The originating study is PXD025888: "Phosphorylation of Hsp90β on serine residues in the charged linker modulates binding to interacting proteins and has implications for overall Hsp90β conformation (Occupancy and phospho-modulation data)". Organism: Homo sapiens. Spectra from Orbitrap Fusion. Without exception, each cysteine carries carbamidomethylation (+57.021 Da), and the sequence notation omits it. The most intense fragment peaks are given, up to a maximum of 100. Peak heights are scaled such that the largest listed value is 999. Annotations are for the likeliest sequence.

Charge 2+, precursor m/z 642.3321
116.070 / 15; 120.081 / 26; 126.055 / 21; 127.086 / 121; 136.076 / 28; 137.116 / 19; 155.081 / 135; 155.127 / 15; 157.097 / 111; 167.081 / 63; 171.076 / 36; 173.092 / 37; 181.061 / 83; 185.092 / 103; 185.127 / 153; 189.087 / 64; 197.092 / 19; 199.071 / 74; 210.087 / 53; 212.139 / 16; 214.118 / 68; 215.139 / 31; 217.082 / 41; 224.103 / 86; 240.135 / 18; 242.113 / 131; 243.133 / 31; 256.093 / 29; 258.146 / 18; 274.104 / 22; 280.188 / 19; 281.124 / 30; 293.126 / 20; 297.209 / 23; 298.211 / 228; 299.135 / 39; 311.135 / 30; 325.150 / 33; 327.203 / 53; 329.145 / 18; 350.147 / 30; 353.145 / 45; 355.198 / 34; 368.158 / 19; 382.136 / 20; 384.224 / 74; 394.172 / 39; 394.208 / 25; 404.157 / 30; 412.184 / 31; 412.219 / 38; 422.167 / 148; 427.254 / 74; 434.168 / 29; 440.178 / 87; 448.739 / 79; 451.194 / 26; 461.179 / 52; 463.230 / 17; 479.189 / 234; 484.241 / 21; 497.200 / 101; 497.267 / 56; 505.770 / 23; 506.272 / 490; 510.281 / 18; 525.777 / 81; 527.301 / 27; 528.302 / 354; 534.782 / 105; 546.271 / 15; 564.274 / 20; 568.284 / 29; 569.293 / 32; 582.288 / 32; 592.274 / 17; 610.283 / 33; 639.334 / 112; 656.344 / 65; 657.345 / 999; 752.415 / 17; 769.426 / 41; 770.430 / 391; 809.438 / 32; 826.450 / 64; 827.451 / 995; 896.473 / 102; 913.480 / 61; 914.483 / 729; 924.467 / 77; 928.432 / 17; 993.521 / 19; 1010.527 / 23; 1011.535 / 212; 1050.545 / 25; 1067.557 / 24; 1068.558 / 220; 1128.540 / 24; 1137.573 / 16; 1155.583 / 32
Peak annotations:
185.127	y1 +R(+10)
657.345	y5
770.430	y6 +L
827.451	y7 +G
1155.583	y10 +PAC
1010.527	b9-H2O
Call: KPACGLCQLAR(+10)
ID confidence: confident, 98%
Modified residues: a heavy SILAC label on R11 | Elemental formula: C46[13C]6H92N14[15N]4O15S2 | Monoisotopic mass: 1282.6514 Da | Precursor error: -1.3 ppm | Share of listed intensity explained: 29% | Cleavages seen: 5 of 10 | Protein's organism: Homo sapiens | Stretches of unproven order: P2-C4, C7-A10